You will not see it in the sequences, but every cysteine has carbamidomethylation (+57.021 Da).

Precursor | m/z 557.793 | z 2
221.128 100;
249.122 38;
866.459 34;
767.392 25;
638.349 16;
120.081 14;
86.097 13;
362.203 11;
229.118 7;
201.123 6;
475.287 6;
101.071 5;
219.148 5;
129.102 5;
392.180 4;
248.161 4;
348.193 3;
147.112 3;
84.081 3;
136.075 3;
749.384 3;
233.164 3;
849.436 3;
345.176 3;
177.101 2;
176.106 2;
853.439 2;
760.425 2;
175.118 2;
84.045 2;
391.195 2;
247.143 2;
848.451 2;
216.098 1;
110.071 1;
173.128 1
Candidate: TFVEYLNTK [firm, 99%]
Elemental formula: C52H79N11O16; Theoretical neutral mass: 1113.5706 Da; Share of listed intensity explained: 94%; Backbone bonds with an ion: 7 of 8; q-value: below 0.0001; Protein match: Rab proteins geranylgeranyltransferase component A (100116455, A0A7M7G2A1); Protein positions: 248-256; Measured neutral mass: 1113.571 Da; Residues whose order the peaks leave open: T1-F2
Fragment annotation: E-18 immonium = 84.045 | K-17 immonium = 84.081 | L/I immonium = 86.097 | F immonium = 120.081 | y1-18 = 129.102 | Y immonium = 136.075 | y1 = 147.112 | int. VE-28 = 201.123 | int. NT = 216.098 | int. FV-28 = 219.148 | a2 = 221.128 | int. VE = 229.118 | int. FV = 247.143 | y2 = 248.161 | b2 = 249.122 | y3-17 = 345.176 | b3 = 348.193 | y3 = 362.203 | int. YLN = 391.195 | int. VEY = 392.180 | y4 = 475.287 | y5 = 638.349 | y6-18 = 749.384 | y6 = 767.392 | y7-18 = 848.451 | y7-17 = 849.436 | y7 = 866.459

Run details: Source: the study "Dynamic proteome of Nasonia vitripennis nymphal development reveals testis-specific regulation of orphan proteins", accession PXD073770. This one is from Nasonia vitripennis. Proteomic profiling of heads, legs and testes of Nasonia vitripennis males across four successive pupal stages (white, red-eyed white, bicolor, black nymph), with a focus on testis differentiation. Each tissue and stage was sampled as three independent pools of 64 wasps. Proteolytic enzyme: trypsin. Mass spectrometer: Q Exactive HF.